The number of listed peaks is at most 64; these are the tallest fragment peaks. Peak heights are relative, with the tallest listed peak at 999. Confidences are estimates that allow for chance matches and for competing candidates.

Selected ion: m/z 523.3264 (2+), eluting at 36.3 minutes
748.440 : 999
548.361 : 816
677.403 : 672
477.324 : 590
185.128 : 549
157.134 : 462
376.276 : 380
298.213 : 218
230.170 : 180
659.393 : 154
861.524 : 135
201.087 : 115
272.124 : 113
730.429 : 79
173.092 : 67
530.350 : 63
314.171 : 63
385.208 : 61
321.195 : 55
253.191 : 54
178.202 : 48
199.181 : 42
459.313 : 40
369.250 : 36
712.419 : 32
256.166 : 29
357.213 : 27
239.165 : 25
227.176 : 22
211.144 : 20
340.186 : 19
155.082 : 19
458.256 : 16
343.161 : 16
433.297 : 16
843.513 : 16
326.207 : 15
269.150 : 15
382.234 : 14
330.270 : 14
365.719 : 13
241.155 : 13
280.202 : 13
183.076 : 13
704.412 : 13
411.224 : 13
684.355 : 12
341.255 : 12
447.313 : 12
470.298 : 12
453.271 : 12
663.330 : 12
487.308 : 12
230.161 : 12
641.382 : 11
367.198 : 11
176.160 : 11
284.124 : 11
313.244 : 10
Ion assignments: y1 (376.276); y2 (477.324); y3 (548.361); y4 (677.403); y5 (748.440); y6 (861.524); b2 (185.128); b3 (298.213); b4 (369.250); y2-H2O (459.313); y3-H2O (530.350); y4-H2O (659.393); y5-H2O (730.429); y5-H2O++ (365.719); y6-H2O (843.513); b3-H2O (280.202); a2 (157.134); a4 (341.255); int AT-H2O (155.082); int AT (173.092); int AE-H2O (183.076); int LI-CO (199.181); int AE (201.087); int LI (227.176); int AEA (272.124); int IAE (314.171); int IAEA (385.208); tag ion (230.170)
Rank 1: ALIAEATK(tmt) (0.99)
Modifications: a TMT 6/10/11-plex tag on K8 | Elemental formula: C44[13C]4H85N10[15N]O14 | Precursor mass error: +0.0 ppm | Intensity explained: 91% | Backbone bonds with an ion: 6 of 7

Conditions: The biological material was derived from Mus musculus. Recorded for this sample: run type: fraction series; material: liver; genotype: Hlcs floxed; time: 24 h fasted; tmt mix: eGFP-injected control and iCre-injected Hlcs liver knockout; fraction: 19. The proteins were cleaved with trypsin. Instrument used: Orbitrap Fusion Lumos. Fragmentation used: HCD.